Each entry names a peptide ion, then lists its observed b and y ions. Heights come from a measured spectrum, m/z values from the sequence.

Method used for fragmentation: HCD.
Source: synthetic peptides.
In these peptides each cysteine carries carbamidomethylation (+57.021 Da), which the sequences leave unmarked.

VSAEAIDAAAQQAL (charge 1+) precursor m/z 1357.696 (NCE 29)
203.139 5 y2
258.145 3 b3
331.198 19 y3
387.187 12 b4
458.225 47 b5
459.256 17 y4
530.293 10 y5
571.309 43 b6
601.330 8 y6
672.367 13 y7
686.336 43 b7
757.373 63 b8
787.394 7 y8
828.410 100 b9
899.447 65 b10
900.479 4 y9
1027.505 36 b11
1155.564 39 b12
1226.601 32 b13

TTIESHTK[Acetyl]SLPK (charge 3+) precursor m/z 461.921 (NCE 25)
147.113 3 y1
203.103 18 b2
244.166 8 y2
426.751 1 y7^2
470.267 13 y8^2
534.788 25 y9^2
591.330 100 y10^2
641.854 26 y11^2
715.435 3 y6
852.494 1 y7
939.526 5 y8
1068.568 1 y9

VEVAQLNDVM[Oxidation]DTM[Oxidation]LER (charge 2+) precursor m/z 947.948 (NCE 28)
175.119 23 y1
229.118 100 b2
304.162 15 y2
328.187 56 b3
399.224 20 b4
417.246 16 y3
527.282 26 b5
564.281 13 y4
640.366 16 b6
665.329 25 y5
684.810 5 y11^2
780.356 24 y6
784.358 6 y13^2
869.436 8 b8
927.391 37 y7
968.505 8 b9
1026.459 25 y8
1141.486 34 y9
1255.529 66 y10
1368.613 48 y11
1496.672 16 y12
1567.709 10 y13

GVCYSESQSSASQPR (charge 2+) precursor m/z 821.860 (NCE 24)
157.097 5 b2
175.119 3 y1
272.172 100 y2
317.128 69 b3
400.230 31 y3
480.191 13 b4
487.262 37 y4
558.299 24 y5
567.223 16 b5
645.331 46 y6
696.266 14 b6
732.363 77 y7
743.815 78 y13^2
783.298 10 b7
860.422 36 y8
911.356 10 b8
947.454 88 y9
998.388 13 b9
1076.497 44 y10
1156.458 6 b11
1163.529 87 y11
1243.490 10 b12
1326.592 53 y12
1371.548 20 b13
1486.623 8 y13

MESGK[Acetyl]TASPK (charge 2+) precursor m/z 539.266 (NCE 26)
147.113 1 y1
244.166 11 y2
261.090 54 b2
331.198 9 y3
337.198 1 y6^2
348.122 6 b3
402.235 4 y4
409.224 8 y8^2
473.746 3 y9^2
503.282 12 y5
575.249 1 b5
673.388 3 y6
730.409 14 y7
817.441 100 y8
834.366 2 b8
946.484 20 y9

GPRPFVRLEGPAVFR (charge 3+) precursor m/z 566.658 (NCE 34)
155.081 11 b2
175.119 60 y1
295.176 12 y5^2
311.183 24 b3
322.187 9 y2
323.687 4 y6^2
327.690 3 b6^2
405.740 26 b7^2
408.235 1 b4
421.256 6 y3
462.282 2 b8^2
492.293 9 y4
522.801 4 y9^2
526.804 27 b9^2
555.304 35 b5
572.335 6 y10^2
589.346 18 y5
603.841 2 b11^2
639.359 32 b12^2
645.870 8 y11^2
646.367 45 y6
654.372 7 b6
688.893 30 b13^2
694.396 100 y12^2
762.428 13 b14^2
772.446 2 y13^2
775.410 13 y7
888.494 10 y8

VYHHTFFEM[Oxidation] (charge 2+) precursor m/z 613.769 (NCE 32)
166.053 100 y1
263.139 3 b2
295.096 14 y2
393.190 7 b6^2
400.198 23 b3
442.164 9 y3
466.724 4 b7^2
531.246 4 b8^2
537.257 12 b4
638.305 17 b5
785.373 20 b6
827.339 4 y6
932.441 11 b7
964.398 9 y7
1061.484 10 b8